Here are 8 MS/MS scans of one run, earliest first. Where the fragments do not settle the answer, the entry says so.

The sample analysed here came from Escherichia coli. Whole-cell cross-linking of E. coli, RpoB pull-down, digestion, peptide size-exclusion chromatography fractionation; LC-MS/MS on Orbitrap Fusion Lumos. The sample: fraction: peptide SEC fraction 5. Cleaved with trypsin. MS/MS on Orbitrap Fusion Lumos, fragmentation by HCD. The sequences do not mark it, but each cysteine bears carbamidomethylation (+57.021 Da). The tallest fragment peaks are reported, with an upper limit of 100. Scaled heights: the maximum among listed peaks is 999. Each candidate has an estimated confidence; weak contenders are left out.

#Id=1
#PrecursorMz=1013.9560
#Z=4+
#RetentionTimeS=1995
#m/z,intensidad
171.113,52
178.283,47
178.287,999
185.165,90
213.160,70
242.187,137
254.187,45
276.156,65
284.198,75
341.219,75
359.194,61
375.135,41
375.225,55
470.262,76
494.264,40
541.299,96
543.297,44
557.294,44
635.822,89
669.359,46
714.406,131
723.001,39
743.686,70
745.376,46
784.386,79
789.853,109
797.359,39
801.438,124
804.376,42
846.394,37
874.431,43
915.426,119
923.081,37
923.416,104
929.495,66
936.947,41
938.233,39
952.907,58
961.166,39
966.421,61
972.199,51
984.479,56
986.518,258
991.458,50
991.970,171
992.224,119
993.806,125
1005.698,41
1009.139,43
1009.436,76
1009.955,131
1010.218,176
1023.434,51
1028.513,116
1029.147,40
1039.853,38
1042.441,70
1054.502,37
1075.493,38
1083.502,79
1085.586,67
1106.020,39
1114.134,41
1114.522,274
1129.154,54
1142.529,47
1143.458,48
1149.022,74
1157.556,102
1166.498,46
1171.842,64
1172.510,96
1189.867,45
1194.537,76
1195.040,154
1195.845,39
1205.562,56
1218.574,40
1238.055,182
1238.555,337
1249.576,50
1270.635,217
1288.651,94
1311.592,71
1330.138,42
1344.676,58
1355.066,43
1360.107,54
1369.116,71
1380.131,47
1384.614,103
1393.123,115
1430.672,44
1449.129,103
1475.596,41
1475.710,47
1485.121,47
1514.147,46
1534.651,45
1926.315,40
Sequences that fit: {"LVQEAGADMIECNFSCPQMTSHAMGSDVGQSPELVEK": "high, 99%"}
Explained peaks: y23^2+i (1238.555); y21^2 (1114.522); y9 (986.518); y23^2 (1238.055); y22^2+i (1195.040); y6 (714.406); y7 (801.438); b9 (915.426); b10 (1028.513); b11 (1157.556); b5 (541.299); a2 (185.165); b8 (784.386); y22^2 (1194.537); b4 (470.262); b3 (341.219); y24^2 (1311.592); b2 (213.160); y10 (1085.586); y8 (929.495); y2 (276.156); y13 (1344.676); y3 (375.225); y25-NH3^2 (1360.107); y14 (1475.710); b7 (669.359); y10^2 (543.297); b24^2 (1355.066); b27-H2O^2 (1475.596); internal GADM (375.135)

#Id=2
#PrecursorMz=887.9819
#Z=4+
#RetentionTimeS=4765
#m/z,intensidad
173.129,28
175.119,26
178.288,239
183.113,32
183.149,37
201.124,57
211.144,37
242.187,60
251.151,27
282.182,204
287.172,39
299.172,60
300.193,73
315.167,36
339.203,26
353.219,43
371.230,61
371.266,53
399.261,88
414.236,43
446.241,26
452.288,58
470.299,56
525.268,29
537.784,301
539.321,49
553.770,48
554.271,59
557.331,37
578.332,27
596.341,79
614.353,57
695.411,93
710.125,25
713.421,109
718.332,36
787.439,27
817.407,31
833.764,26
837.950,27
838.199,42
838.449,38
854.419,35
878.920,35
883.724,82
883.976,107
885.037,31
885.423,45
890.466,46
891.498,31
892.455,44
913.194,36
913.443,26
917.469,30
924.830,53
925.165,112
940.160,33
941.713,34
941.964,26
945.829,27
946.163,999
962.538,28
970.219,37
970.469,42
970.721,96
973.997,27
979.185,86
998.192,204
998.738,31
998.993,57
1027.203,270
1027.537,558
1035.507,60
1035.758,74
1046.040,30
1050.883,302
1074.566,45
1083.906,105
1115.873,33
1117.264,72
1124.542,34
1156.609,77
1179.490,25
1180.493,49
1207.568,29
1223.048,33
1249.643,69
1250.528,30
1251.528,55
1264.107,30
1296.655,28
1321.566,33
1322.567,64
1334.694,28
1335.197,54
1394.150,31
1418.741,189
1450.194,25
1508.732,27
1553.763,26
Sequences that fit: {"VTVVASGVPAGLGEPVFDRLDADIAHALM(+15.99)SINAVK": "fairly high, 90%"}
Explained peaks: y27^3 (946.163); y30^3+i (1027.537); y31^3 (1050.883); y30^3 (1027.203); b3-H2O (282.182); y29^3 (998.192); y27^2 (1418.741); b8 (713.421); prec-NH3^4+i (883.976); y32^3 (1083.906); b8-H2O (695.411); b4 (399.261); y28^3 (979.185); prec-NH3^4 (883.724); b7-H2O (596.341); y21^2 (1156.609); b3 (300.193); y23^2 (1249.643); internal TVVA (371.230); internal INA (299.172); b5-H2O (452.288); b2 (201.124); b7 (614.353); b5 (470.299); y25^2+i (1335.197); a4 (371.266); b6-H2O (539.321); y4-NH3 (414.236); y33^4+i (838.199); y33^4+2i (838.449); b6 (557.331); internal SIN (315.167); b2-H2O (183.113); y8 (891.498); internal PAGLGE (525.268); y9 (962.538); y25^2 (1334.694); a2 (173.129); y33^4 (837.950); internal PAGL (339.203)

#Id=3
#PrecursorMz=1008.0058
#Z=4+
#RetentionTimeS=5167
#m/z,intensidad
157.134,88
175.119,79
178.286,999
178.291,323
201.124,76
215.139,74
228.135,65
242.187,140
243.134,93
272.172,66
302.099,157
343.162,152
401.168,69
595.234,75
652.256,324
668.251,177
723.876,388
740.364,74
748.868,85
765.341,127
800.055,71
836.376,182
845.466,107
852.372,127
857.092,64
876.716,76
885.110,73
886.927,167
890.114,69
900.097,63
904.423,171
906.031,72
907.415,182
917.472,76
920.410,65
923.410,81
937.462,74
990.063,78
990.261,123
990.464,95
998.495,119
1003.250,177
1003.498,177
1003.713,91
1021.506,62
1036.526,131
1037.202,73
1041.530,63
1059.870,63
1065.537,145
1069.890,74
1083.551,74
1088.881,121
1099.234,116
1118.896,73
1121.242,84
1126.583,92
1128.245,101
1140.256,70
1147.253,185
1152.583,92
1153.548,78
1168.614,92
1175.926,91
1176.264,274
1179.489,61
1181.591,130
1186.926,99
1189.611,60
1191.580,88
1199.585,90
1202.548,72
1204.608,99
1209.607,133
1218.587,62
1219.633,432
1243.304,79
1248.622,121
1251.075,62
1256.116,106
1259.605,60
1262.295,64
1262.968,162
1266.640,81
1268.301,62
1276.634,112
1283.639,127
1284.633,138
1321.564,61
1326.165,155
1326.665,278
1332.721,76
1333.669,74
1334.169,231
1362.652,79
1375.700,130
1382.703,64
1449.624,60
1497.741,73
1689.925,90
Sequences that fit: {"ELEAAM(+15.99)RDDTILVSIMHVNNEIGVVQDIAAIGEMCR": "low, 45%", "ELEAAMRDDTILVSIM(+15.99)HVNNEIGVVQDIAAIGEMCR": "low, 40%"}
Too few site-determining ions to place the modification firmly.
Explained peaks, taking the likeliest candidate: y5 (652.256); b24^2 (1334.169); y8 (907.415); y7 (836.376); prec-H2O^4 (1003.498); internal VQD (343.162); b23^2 (1284.633); y25-H2O^2 (1375.700); y6 (765.341); b30^3 (1088.881); b22^2 (1256.116); b2 (243.134); b31^3 (1126.583); b21^2 (1199.585); y1 (175.119); y12 (1362.652); y4 (595.234); a2 (215.139); b21^3 (800.055); b28^3 (1041.530)

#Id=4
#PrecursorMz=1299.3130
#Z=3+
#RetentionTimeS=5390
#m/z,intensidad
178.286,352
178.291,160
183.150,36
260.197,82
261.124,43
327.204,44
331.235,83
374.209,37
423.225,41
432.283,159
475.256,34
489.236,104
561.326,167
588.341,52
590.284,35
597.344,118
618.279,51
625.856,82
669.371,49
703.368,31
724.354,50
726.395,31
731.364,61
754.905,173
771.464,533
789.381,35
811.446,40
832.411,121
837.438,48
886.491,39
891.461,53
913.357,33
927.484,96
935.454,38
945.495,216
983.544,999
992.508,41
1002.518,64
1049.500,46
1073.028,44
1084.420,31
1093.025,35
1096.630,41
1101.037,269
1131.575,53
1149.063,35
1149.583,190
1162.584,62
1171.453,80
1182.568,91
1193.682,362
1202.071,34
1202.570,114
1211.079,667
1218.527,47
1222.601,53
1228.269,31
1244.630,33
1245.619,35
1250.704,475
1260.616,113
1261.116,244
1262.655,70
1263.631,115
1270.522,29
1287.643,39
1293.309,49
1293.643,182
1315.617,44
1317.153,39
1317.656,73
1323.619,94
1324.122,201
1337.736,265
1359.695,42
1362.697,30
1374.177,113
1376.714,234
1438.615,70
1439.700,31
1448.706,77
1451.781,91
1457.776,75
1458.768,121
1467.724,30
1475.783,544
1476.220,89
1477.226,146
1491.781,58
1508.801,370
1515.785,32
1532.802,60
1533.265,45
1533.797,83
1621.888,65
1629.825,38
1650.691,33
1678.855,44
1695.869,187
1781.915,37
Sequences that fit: {"LTPYLDELGFNLVGYGCTTCIGNSGPLPDPIETAIK": "high, 99%"}
Explained peaks: y9 (983.544); y23^2 (1211.079); b13 (1475.783); y7 (771.464); y12 (1250.704); y15 (1508.801); y11 (1193.682); y21^2 (1101.037); y13 (1337.736); y24^2+i (1261.116); b12 (1376.714); b8 (945.495); b10 (1149.583); b15 (1695.869); prec-NH3^3 (1293.643); y15^2 (754.905); y5 (561.326); y4 (432.283); b13-NH3 (1458.768); b7 (832.411); y11^2 (597.344); b11 (1263.631); y23-NH3^2 (1202.570); y24^2 (1260.616); y26^2 (1374.177); internal PYLD (489.236); b8-H2O (927.484); y22^2 (1182.568); y14 (1451.781); y28^2 (1476.220); b14+i (1533.797); y3 (331.235); y12^2 (625.856); y2 (260.197); b13-H2O (1457.776); y25^2+i (1317.656); y16 (1621.888); b9 (1002.518); internal PYLDEL (731.364); b14 (1532.802); y15-NH3 (1491.781); y17^2 (891.461); b10-H2O (1131.575); b5 (588.341); internal PYLDE (618.279); y13^2 (669.371); prec-H2O^3 (1293.309); b15-NH3 (1678.855); internal NLV (327.204); internal PY (261.124); b12-NH3 (1359.695); internal PLPD (423.225); y19^2 (992.508); y10 (1096.630); y16^2 (811.446); y25^2 (1317.153); y8 (886.491); y17 (1781.915); internal PYL (374.209); b11-H2O (1245.619); y23-H2O^2 (1202.071); b4 (475.256); b14-NH3 (1515.785); b6 (703.368); y14^2 (726.395)

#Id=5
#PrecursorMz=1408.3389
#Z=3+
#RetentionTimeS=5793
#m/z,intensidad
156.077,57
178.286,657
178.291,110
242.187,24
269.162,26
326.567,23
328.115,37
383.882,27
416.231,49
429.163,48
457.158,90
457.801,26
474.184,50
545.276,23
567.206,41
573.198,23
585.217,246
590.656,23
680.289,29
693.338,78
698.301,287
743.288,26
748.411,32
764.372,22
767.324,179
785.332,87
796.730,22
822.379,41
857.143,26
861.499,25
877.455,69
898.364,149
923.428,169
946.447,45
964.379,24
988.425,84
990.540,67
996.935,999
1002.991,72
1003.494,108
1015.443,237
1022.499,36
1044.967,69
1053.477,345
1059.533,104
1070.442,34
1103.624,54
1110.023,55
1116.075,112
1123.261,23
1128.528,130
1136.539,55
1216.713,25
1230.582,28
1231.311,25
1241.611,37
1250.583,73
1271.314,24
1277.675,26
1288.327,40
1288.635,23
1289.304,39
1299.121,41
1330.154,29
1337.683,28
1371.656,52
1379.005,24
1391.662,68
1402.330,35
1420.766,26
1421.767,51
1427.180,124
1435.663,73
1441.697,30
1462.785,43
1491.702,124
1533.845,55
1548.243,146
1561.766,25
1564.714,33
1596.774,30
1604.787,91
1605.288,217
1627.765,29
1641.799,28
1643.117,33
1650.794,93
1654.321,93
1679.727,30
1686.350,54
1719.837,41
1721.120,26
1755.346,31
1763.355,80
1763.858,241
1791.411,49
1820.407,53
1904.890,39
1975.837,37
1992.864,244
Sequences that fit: {"(-17.03)-QSEEQISMVILEANAHQLLLPTDDEGQNNVTENYFLH": "high, 99%"}
Explained peaks: y17^2 (996.935); y18^2 (1053.477); b6 (698.301); b5 (585.217); y17 (1992.864); y31^2+i (1763.858); b9 (1015.443); y28^2+i (1605.288); b7-H2O (767.324); y7 (923.428); b8-H2O (898.364); y27^2 (1548.243); b10 (1128.528); y25^2 (1427.180); y26^2 (1491.702); b20^2 (1116.075); b18^2+i (1003.494); b19^2 (1059.533); y29^2 (1654.321); b30^2 (1650.794); y28^2 (1604.787); b4 (457.158); b7 (785.332); y17-NH3^2 (988.425); y31^2 (1763.355); y5 (693.338); y10 (1250.583); y12 (1435.663); b18^2 (1002.991); y18-NH3^2 (1044.967); y24^2 (1391.662); y1 (156.077); y9 (1136.539); y19^2 (1110.023); internal SEEQ (474.184); y3 (416.231); a4 (429.163); b17^2 (946.447); y6 (822.379); y30^2 (1719.837); b5-H2O (567.206); y22^2 (1299.121); b11 (1241.611); y17-NH3 (1975.837); b3 (328.115); y8 (1022.499); prec-H2O^3 (1402.330); y13 (1564.714); b13 (1441.697); y14 (1679.727); b6-H2O (680.289); b24^2 (1330.154); b30-H2O^2 (1641.799); y21^2 (1230.582); y2 (269.162)

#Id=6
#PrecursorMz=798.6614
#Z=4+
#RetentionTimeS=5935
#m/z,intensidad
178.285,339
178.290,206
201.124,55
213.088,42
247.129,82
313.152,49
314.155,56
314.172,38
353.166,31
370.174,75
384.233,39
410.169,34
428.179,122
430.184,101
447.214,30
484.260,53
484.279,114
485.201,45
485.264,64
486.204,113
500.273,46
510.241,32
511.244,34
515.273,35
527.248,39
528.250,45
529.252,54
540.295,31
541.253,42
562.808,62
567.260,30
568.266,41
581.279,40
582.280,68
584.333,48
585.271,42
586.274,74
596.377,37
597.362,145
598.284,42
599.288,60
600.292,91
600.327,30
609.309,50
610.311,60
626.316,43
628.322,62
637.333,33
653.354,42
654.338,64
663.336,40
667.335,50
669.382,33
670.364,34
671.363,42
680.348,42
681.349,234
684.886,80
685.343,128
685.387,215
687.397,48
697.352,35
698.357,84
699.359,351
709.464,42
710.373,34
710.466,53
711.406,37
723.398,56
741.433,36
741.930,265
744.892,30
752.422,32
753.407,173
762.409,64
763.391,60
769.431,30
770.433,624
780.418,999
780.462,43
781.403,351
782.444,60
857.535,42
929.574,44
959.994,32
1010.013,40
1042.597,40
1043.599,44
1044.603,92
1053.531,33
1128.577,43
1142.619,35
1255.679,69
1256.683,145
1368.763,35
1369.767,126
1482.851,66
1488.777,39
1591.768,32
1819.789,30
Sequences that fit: {"LSDIAPTMLSLMGMEIPQEMTGKPLFIVE": "low, 60%"}
Explained peaks: y2 (247.129); b2 (201.124); b5 (500.273); y13 (1488.777); b11 (1142.619); y17^2 (959.994); y13^2 (744.892)

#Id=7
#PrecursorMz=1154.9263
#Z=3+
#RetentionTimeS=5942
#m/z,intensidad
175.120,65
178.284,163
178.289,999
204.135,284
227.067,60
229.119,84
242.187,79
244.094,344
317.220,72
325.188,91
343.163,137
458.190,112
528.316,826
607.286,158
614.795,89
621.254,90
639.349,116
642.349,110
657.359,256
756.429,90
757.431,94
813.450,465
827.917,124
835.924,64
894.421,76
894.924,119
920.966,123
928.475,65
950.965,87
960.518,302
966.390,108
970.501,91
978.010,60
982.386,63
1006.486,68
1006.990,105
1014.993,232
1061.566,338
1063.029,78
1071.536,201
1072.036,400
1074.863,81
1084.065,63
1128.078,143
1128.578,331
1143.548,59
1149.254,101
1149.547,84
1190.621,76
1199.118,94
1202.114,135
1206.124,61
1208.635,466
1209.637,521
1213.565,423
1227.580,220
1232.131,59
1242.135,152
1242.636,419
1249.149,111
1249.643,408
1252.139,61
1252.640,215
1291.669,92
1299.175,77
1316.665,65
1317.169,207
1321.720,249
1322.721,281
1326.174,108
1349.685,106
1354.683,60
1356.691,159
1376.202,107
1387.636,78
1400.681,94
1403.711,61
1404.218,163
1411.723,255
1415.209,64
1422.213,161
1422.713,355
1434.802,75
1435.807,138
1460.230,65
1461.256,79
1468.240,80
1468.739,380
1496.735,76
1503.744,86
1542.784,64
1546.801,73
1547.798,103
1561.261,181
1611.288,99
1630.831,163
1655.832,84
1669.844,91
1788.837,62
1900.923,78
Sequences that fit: {"LDLSNVADTEEDRDTLLQLLFTFGVEPNIGK": "high, 99%"}
Explained peaks: y5 (528.316); y11+i (1209.637); y11 (1208.635); y8 (813.450); b19^2+i (1072.036); y10 (1061.566); b20^2+i (1128.578); y9 (960.518); y2 (204.135); y12+i (1322.721); y6 (657.359); y12 (1321.720); b18^2 (1014.993); b23-NH3^2 (1317.169); b19^2 (1071.536); b25^2+i (1404.218); b20^2 (1128.078); b16^2+i (894.924); y6-H2O (639.349); b6 (642.349); b18-NH3^2+i (1006.990); prec-NH3^3 (1149.254); internal PNI (325.188); y7 (756.429); b17^2 (950.965); b2 (229.119); b26^2 (1468.240); b17 (1900.923); b19-NH3^2 (1063.029); b16^2 (894.421); y11-H2O (1190.621); y13 (1434.802); y3 (317.220); b18-NH3^2 (1006.486); b23-H2O^2 (1316.665); b25^2 (1403.711); b22^2 (1252.139)

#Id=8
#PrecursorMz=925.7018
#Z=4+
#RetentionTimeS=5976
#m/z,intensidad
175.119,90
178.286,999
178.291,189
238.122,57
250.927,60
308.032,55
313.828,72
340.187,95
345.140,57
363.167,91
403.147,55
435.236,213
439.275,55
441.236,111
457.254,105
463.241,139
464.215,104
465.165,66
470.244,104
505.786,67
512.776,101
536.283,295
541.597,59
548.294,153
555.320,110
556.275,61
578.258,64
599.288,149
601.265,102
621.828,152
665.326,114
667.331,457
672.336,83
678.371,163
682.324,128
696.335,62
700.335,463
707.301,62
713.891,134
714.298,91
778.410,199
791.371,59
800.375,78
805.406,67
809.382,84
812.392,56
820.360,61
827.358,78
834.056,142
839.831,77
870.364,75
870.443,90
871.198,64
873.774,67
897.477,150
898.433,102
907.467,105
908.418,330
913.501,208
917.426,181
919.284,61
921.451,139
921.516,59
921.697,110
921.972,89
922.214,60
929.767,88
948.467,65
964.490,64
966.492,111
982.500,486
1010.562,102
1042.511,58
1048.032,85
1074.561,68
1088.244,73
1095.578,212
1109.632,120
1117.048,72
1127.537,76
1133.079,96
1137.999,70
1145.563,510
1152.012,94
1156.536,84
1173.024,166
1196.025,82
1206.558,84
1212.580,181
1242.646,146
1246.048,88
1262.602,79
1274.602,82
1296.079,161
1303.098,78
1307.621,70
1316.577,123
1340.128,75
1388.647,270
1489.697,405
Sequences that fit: {"LGGAQEIANAVAFLASDEAAYITGETLHVNGGM(+15.99)YMV": "very low, 35%", "LGGAQEIANAVAFLASDEAAYITGETLHVNGGMYM(+15.99)V": "very low, 25%"}
Too few site-determining ions to place the modification firmly.
Explained peaks, taking the likeliest candidate: b12 (1095.578); y22^2 (1173.024); b13 (1242.646); b10-H2O (907.467); y24^2 (1303.098); b6 (556.275)